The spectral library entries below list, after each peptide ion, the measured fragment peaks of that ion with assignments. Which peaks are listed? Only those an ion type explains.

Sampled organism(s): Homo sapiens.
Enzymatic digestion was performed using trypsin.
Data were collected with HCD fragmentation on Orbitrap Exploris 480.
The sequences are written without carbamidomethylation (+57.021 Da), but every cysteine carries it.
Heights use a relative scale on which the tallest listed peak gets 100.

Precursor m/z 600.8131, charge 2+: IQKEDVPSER
175.12 / 15 y1+
214.15 / 5 a2+
225.12 / 20 b2-NH3+
240.13 / 23 KE-H2O internal
242.15 / 41 b2+
257.16 / 4 QK internal
258.14 / 3 KE internal
373.17 / 5 KED internal
391.19 / 4 y3+
471.22 / 10 y4-NH3+
471.73 / 10 y8-NH3++
472.24 / 10 KEDV internal
480.24 / 46 y8++
488.24 / 66 y4+
535.27 / 29 y9-H2O++
535.76 / 29 y9-NH3++
544.27 / 10 y9++
587.31 / 66 y5+
592.31 / 4 p-NH3++
614.31 / 6 b5+
702.34 / 41 y6+
813.37 / 6 y7-H2O+
831.38 / 77 y7+
959.48 / 100 y8+
1087.54 / 5 y9+
1088.53 / 5 y9+ iso1
Probability: 0.99